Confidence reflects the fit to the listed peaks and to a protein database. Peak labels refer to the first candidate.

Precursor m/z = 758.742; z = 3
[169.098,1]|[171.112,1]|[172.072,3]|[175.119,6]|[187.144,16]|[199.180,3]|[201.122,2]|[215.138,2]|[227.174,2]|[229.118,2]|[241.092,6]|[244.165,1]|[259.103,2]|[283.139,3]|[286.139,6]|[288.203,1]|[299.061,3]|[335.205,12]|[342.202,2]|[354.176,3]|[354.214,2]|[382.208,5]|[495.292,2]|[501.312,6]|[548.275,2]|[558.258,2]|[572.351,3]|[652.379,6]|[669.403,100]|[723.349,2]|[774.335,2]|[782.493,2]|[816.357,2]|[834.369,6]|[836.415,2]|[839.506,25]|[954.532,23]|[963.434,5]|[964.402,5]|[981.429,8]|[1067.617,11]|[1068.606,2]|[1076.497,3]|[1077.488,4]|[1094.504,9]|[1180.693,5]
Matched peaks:
y1 175.119
y2 288.203
y4 501.312
y5 572.351
y6 669.403
y6^2 335.205
y7 782.493
y8 839.506
y9 954.532
y10 1067.617
y11 1180.693
b2 172.072
b3 259.103
b8 834.369
b9 981.429
b10 1094.504
y6-17 652.379
b3-18 241.092
b4-18 354.176
b8-18 816.357
b9-17 964.402
b10-18 1076.497
b10-17 1077.488
PA internal 169.098
GI internal 171.112
IL-28 internal 199.180
SL internal 201.122
IL internal 227.174
LD internal 229.118
PAN internal 283.139
LDG internal 286.139
LLD internal 342.202
PANV internal 382.208
PANVI internal 495.292
Putative peptide: NGSLFEADFILLDGIPANVIR (0.99)
PTMs: none
Molecular formula: C104H164N26O31
Monoisotopic mass: 2273.2056 Da
Matched intensity: 87%
Backbone bonds with an ion: 14 of 20
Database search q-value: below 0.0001
Species: Mus musculus
Order not fixed by the main ion series: N1-G2, L4-D8, N18-V19

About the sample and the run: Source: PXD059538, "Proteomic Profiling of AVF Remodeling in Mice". The biological source of the sample is Mus musculus. Sample details: material: inferior vena cava tissue; time: postoperative day 7. Peptides were produced with trypsin as the protease. Spectra from Q Exactive HF.